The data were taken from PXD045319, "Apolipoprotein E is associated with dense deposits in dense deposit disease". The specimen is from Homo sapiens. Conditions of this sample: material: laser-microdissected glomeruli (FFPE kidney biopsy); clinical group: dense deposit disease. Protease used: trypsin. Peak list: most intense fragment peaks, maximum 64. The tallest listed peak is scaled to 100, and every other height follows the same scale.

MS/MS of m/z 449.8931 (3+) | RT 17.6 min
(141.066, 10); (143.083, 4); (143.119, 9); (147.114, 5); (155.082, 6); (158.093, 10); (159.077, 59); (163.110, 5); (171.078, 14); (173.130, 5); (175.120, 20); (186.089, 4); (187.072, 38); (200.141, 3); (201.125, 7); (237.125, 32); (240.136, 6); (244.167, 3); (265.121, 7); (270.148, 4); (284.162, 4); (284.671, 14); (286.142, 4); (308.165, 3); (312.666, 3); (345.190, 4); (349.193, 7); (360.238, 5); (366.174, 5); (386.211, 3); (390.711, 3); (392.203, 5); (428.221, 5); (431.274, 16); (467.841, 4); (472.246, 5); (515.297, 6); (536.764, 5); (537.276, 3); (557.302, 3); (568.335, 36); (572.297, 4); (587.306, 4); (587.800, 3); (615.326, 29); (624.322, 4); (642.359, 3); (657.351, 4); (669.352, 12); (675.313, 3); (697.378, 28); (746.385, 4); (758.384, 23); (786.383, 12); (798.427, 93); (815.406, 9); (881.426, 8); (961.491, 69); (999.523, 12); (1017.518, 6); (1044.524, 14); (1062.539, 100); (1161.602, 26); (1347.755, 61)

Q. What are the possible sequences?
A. DAVTYTEHAK[Carbamidomethyl]R [0.90]

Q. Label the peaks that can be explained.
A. 158.093 -> y1-NH3; 159.077 -> a2; 173.130 -> internal VT-CO; 175.120 -> y1; 187.072 -> b2; 201.125 -> internal VT; 237.125 -> internal TY-CO; 265.121 -> internal TY; 284.671 -> y4++; 286.142 -> b3; 349.193 -> y5++; 360.238 -> y2; 390.711 -> y6-H2O++; 431.274 -> y3; 472.246 -> y7-H2O++; 568.335 -> y4; 572.297 -> y9-H2O++; 697.378 -> y5; 798.427 -> y6; 961.491 -> y7; 1044.524 -> y8-H2O; 1062.539 -> y8; 1161.602 -> y9